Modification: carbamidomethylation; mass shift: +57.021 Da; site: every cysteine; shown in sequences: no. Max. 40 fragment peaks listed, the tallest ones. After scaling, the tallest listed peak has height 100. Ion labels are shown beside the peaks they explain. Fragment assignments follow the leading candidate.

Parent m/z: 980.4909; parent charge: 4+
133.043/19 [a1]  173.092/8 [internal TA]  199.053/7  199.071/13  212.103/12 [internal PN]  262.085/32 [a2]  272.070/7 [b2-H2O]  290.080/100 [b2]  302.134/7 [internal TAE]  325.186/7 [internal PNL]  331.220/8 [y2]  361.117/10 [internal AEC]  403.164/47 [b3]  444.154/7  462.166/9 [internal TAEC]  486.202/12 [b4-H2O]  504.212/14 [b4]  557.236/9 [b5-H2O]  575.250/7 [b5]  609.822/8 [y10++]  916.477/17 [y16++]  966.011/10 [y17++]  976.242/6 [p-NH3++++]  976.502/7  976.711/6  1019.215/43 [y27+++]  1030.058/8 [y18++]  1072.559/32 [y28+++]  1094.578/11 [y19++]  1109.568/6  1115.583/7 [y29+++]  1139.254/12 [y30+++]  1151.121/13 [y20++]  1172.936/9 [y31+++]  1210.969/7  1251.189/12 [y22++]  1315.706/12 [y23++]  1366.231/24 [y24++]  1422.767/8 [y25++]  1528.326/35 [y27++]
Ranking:
1. CELTAECPNLTESLLEKVGSIQVESGPWLAFERR | confident, 99%
Molecular formula: C170H272N46O56S2
Calculated monoisotopic mass: 3917.9292 Da
Precursor mass error: +1.4 ppm
Protein: Beta-crystallin B3 (CRYBB3, P19141)
Species: Bos taurus
Precursor neutral mass: 3917.934 Da

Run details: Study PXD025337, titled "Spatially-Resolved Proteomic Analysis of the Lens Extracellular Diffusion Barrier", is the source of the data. Sample source (organism): Bos taurus. Conditions of this sample: material: lens cortex (laser capture microdissected). The protein sample was treated with trypsin for digestion. Spectra from Q Exactive Plus, fragmentation method HCD.